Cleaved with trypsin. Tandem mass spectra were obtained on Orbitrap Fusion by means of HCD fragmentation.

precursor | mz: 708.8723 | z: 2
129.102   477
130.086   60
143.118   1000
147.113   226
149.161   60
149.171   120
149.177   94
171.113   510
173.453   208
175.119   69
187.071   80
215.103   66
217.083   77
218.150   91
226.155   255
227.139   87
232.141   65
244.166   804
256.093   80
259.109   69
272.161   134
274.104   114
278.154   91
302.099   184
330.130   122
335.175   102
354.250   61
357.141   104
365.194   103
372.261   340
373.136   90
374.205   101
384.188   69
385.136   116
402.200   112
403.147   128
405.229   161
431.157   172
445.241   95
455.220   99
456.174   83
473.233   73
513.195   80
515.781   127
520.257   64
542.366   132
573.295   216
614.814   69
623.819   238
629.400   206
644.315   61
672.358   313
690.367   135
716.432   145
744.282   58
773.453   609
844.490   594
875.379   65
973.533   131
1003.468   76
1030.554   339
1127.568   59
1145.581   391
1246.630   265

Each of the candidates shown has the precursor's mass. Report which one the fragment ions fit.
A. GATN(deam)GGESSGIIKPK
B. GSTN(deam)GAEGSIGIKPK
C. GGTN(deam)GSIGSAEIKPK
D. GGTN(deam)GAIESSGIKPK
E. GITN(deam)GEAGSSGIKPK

E: GITN(deam)GEAGSSGIKPK. A count of matched b and y ions gives 3 for A, 5 for B, 3 for C, 7 for D and 18 for E.

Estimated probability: 99%
Peak annotations:
147.11 → y1
244.17 → y2
372.26 → y3
542.37 → y5
629.40 → y6
716.43 → y7
773.45 → y8
844.49 → y9
973.53 → y10
1030.55 → y11
515.78 → y11^2
1145.58 → y12
573.30 → y12^2
1246.63 → y13
623.82 → y13^2
171.11 → b2
272.16 → b3
875.38 → b10
129.10 → y1-H2O
130.09 → y1-NH3
226.16 → y2-H2O
227.14 → y2-NH3
354.25 → y3-H2O
1127.57 → y12-H2O
614.81 → y13-H2O^2
143.12 → a2
187.07 → internal-GE
217.08 → internal-TN(deam)
256.09 → internal-TN(deam)G-H2O
274.10 → internal-TN(deam)G
302.10 → internal-N(deam)GE
373.14 → internal-N(deam)GEA
403.15 → internal-TN(deam)GE